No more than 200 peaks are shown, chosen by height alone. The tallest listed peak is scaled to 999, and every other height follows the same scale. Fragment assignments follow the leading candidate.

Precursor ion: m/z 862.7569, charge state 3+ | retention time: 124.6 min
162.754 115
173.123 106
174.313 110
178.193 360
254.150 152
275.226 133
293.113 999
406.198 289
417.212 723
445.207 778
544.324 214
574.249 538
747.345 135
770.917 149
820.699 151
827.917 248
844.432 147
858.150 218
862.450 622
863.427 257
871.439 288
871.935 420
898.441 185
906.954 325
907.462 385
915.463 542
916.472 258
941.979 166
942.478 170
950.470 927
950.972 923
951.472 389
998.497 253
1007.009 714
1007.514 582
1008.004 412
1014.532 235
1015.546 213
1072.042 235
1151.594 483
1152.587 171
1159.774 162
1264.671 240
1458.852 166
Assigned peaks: 254.15 = a3, 293.11 = int. YE, 406.20 = int. LYE, 417.21 = a4, 445.21 = b4, 544.32 = y4, 574.25 = b5, 827.92 = y14^2, 844.43 = y7, 871.44 = y15^2, 871.94 = b16^2, 898.44 = y8-NH3, 906.95 = y16^2, 907.46 = y16^2 isotope, 915.46 = y8, 916.47 = y8 isotope, 950.47 = y17^2, 950.97 = y17^2 isotope, 951.47 = y17^2 2nd isotope, 998.50 = y18-NH3^2, 1007.01 = y18^2, 1007.51 = y18^2 isotope, 1014.53 = y9, 1151.59 = y10, 1152.59 = y10 isotope, 1264.67 = y11
Plausible peptides:
1) (-17.03)-QGLYELSASNFELHVAQGDHFIK (very high)
Modifications: cyclisation to pyroglutamate on the N-terminus | Elemental formula: C118H172N30O36 | Calculated mass: 2585.2551 Da | Bonds covered: 12 of 22 | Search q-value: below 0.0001 | Protein: Thioredoxin domain-containing protein 5 (TXNDC5, Q8NBS9)

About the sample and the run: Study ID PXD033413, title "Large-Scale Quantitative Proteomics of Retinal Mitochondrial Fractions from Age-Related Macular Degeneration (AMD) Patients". Sample species: Homo sapiens. Sample conditions: material: retinal pigment epithelium, organelle-enriched fraction; clinical group: early AMD (Minnesota Grading System stage 2). Protease for the digest: trypsin. The spectra were recorded on Orbitrap Fusion Lumos.